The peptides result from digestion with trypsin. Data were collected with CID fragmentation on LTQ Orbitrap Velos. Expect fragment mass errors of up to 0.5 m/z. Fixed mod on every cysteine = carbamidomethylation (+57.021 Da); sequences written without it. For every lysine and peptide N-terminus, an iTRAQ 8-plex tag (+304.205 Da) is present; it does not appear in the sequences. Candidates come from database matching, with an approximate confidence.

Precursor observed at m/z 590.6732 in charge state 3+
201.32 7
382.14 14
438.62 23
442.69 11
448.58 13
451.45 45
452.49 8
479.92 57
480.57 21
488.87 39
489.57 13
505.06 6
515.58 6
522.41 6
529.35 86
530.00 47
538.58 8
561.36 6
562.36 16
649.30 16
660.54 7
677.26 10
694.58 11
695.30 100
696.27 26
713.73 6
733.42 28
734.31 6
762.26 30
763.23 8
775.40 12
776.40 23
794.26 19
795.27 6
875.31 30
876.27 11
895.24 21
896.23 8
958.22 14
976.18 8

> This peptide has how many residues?
A total of 10 residues.

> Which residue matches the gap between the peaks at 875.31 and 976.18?
Gap 100.87: threonine (T), residue mass 101.05.

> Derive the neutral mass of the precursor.
The neutral mass is 1768.998 Da, from (m/z − 1.00728) × 3.

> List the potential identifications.
DTQLITVDEK
Reliability: almost certain

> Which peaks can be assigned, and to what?
b5++ 438.62, y5++ 448.58, y1 451.45, y1 isotope 452.49, b6-H2O++ 479.92, b6++ 488.87, y6++ 505.06, b7-H2O++ 529.35, b7++ 538.58, y7++ 561.36, b3 649.30, b9++ 660.54, y3-H2O 677.26, y3 695.30, y3 isotope 696.27, b4 762.26, b4 isotope 763.23, y4-H2O 776.40, y4 794.26, y4 isotope 795.27, b5 875.31, b5 isotope 876.27, y5 895.24, y5 isotope 896.23, b6 976.18

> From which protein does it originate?
NADH dehydrogenase [ubiquinone] iron-sulfur protein 4, mitochondrial (Ndufs4, Q5XIF3, Rattus norvegicus), residues 49 to 58.

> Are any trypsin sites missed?
The peptide contains none.

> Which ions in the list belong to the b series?
b3, b4, b5, b6, b7 and b9.